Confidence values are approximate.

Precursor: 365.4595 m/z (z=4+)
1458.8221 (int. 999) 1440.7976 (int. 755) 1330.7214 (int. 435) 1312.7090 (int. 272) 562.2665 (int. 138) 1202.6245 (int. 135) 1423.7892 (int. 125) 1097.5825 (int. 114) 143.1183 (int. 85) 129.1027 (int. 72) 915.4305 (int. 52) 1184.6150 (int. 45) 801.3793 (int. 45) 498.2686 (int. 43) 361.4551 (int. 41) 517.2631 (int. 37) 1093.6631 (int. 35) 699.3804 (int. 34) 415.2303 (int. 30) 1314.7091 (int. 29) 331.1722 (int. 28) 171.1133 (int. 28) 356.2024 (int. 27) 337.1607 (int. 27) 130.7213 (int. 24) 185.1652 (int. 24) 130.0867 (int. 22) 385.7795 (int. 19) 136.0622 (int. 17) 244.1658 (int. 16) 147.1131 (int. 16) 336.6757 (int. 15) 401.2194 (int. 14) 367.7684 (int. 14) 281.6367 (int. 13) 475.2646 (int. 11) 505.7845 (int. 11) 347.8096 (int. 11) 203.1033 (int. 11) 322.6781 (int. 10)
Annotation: 147.1131 (y1 +K), 336.6757 (b5(2+)), 801.3793 (b6 +E), 915.4305 (b7 +N), 1184.6150 (b9 +LR), 1312.7090 (b10 +K), 129.1027 (y1-H2O), 130.0867 (y1-NH3), 1458.8221 (prec)
Plausible peptides: {"RRTEEENLRKK": "strong"}
Elemental formula: C59H107N23O20 | Theoretical neutral mass: 1457.8063 Da | Error: +1.8 ppm | Matched intensity: 40% | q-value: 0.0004 | Protein match: Cellular tumor antigen p53 (TP53, P04637) | Position in protein: 282-292 | Neutral mass: 1457.809 Da

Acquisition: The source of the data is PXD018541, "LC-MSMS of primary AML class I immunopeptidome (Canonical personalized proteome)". Sample from Homo sapiens. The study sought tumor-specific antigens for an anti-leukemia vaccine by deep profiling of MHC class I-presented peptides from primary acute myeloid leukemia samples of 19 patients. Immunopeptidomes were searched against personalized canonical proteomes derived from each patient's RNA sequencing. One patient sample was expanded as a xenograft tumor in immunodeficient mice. The sample: material: xenograft tumor from NSG mouse; clinical group: acute myeloid leukemia; extract: MHC class I peptides. No protease digestion was performed before the peptides were measured. Which instrument? Q Exactive HF.